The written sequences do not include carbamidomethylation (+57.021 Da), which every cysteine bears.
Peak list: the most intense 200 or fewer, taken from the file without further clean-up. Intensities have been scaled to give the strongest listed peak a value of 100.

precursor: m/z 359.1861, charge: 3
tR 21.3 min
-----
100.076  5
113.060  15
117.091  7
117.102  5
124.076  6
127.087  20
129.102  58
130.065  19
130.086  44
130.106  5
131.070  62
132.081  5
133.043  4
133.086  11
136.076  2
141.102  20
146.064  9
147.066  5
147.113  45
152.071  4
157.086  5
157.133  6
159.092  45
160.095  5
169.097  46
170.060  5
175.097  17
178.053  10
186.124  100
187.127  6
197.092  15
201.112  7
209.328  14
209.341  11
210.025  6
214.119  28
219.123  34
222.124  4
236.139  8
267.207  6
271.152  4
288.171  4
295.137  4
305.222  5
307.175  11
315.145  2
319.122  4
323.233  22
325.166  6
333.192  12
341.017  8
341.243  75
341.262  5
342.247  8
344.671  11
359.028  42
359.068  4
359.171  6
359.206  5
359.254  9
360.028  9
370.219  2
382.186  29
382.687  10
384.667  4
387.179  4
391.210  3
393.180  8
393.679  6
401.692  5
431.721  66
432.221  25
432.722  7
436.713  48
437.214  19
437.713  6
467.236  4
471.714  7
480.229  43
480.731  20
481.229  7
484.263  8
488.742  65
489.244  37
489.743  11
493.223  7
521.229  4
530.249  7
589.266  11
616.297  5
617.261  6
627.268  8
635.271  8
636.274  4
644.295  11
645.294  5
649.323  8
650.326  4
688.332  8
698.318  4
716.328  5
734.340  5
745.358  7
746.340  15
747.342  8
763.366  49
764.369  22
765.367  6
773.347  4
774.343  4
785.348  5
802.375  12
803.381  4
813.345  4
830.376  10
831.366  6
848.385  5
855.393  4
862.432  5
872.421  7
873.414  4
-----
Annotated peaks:
- a2, 186.124
- y6++, 431.721
- y7++, 488.742
- y1-H2O, 129.102
- y5, 763.366
- y1, 147.113
- imm W, 159.092
- y1-NH3, 130.086
- y7-NH3++, 480.229
- y7++ isotope, 489.244
- y5++, 382.186
- b2, 214.119
- y6++ isotope, 432.221
- y5 isotope, 764.369
- y7-NH3++ isotope, 480.731
- b2-NH3, 197.092
- y5-NH3, 746.340
- y2, 333.192
- y7++ 2nd isotope, 489.743
- y5++ isotope, 382.687
- y5-NH3 isotope, 747.342
- int(NVNR), 484.263
- y4, 649.323
- y7-NH3++ 2nd isotope, 481.229
- y3, 493.223
- y6++ 2nd isotope, 432.722
- int(VNRC), 530.249
- y5 2nd isotope, 765.367
- y4++, 325.166
- int(NRCW), 617.261
- a2 isotope, 187.127
- y6, 862.432
- y1-H2O isotope, 130.106
- imm W isotope, 160.095
- imm C(cam), 133.043
- int(NR), 271.152
- y4 isotope, 650.326
- int(VNR), 370.219
Top candidate: VNVNRCWK (confidence 0.99)
Formula: C46H74N16O12S
Theoretical neutral mass: 1074.5393 Da
Precursor error: -2.6 ppm
Backbone bonds with an ion: 7 of 7
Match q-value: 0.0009
Neutral mass: 1074.536 Da
Order not shown by the fragments: none

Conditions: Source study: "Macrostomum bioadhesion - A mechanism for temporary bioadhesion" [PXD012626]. Source species: Macrostomum lignano. Sample details: strain: DV1; material: adhesive footprints. Proteins were proteolysed with trypsin. Spectra were recorded on Q Exactive using HCD fragmentation.